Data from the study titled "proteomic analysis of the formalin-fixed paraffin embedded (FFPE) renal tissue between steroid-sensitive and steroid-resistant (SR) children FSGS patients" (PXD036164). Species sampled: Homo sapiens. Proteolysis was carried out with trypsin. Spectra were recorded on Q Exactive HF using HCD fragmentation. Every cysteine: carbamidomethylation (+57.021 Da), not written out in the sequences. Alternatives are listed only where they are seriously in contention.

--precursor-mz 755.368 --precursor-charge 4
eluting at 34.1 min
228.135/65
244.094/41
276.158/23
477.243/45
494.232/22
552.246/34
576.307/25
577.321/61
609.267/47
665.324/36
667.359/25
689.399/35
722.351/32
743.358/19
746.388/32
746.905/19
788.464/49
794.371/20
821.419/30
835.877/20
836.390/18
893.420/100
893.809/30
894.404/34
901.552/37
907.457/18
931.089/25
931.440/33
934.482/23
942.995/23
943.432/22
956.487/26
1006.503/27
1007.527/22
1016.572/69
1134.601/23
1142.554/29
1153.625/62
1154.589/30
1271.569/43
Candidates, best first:
* AGVLADDHLIEVN[Deamidated]GENVEDASHEEVVEK	70%
* AGVLADDHLIEVNGEN[Deamidated]VEDASHEEVVEK	15%
Localization is not certain.
Annotated peaks (top candidate): {"893.42": "y24^3", "228.14": "b3", "1271.57": "y11", "1142.55": "y10", "956.49": "y8", "931.09": "y25^3", "1134.60": "b11", "276.16": "y2", "835.88": "y15^2"}